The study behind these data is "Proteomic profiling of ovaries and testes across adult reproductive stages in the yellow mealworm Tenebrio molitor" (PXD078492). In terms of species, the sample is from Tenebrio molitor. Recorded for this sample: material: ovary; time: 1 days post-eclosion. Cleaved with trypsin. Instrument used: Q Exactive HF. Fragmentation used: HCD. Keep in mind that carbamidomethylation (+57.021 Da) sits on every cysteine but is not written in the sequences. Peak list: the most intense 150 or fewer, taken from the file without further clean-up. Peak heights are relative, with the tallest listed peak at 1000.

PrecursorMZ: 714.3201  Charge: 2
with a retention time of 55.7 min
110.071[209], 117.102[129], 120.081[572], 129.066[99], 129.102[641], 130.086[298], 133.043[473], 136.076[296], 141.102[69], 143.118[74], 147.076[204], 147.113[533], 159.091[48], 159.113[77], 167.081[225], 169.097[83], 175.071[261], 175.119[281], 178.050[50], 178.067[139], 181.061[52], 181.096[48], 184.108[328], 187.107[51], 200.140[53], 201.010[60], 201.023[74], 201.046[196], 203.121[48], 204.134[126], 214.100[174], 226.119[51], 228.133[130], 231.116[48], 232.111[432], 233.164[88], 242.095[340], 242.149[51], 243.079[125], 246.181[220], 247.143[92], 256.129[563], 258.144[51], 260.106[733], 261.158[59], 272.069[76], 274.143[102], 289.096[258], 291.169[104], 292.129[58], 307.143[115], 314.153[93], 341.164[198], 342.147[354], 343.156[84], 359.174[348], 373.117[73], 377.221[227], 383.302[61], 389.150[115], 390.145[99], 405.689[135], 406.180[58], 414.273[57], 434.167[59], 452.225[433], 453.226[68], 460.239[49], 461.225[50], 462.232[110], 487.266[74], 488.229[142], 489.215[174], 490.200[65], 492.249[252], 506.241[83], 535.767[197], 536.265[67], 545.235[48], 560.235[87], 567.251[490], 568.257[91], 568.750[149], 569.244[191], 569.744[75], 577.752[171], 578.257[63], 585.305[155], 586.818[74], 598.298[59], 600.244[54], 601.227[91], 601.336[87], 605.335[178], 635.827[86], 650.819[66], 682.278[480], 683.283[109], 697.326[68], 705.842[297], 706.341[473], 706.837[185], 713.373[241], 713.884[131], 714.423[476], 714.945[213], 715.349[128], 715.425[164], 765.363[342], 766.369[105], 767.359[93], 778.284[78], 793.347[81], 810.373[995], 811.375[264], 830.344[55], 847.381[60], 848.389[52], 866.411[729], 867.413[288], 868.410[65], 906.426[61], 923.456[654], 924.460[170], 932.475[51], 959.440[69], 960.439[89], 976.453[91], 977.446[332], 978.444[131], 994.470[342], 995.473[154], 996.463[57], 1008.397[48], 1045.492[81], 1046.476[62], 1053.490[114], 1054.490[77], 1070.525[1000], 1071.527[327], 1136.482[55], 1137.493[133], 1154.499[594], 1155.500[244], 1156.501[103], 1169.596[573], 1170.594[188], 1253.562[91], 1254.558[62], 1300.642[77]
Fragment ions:
- 147.113: y1 +K
- 246.181: y2 +V
- 377.221: y3 +M
- 492.249: y4 +D
- 605.335: y5 +L
- 765.363: y6 +C
- 866.411: y7 +T
- 994.470: y8 +Q
- 1154.499: y9 +C
- 577.752: y9^2
- 1253.562: y10 +V
- 175.071: b2 +SS
- 434.167: b4 +VC
- 129.102: y1-H2O
- 130.086: y1-NH3
- 976.453: y8-H2O
- 977.446: y8-NH3
- 1136.482: y9-H2O
- 568.750: y9-H2O^2
- 569.244: y9-NH3^2
- 256.129: b3-H2O
- 147.076: a2
- 389.150: int. CLD
- 390.145: int. CQT
- 489.215: int. VCQT
- 490.200: int. TCLD
- 133.043: imm(C(cam))
- 569.744: y9-NH3^2 M+1
- 578.257: y9^2 M+1
- 766.369: y6 M+1
- 867.413: y7 M+1
- 868.410: y7 M+2
- 978.444: y8-NH3 M+1
- 995.473: y8 M+1
- 1155.500: y9 M+1
- 1156.501: y9 M+2
- 1254.558: y10 M+1
What it could be:
1. SSVCQTCLDMVK - 99%
Modified residues: only the fixed ones
Chemical formula: C56H98N16O21S3
Precursor error: +0.1 ppm
Explained intensity: 31%
Bonds covered: 10 of 11
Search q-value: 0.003
Cleavage: one end was not made by the enzyme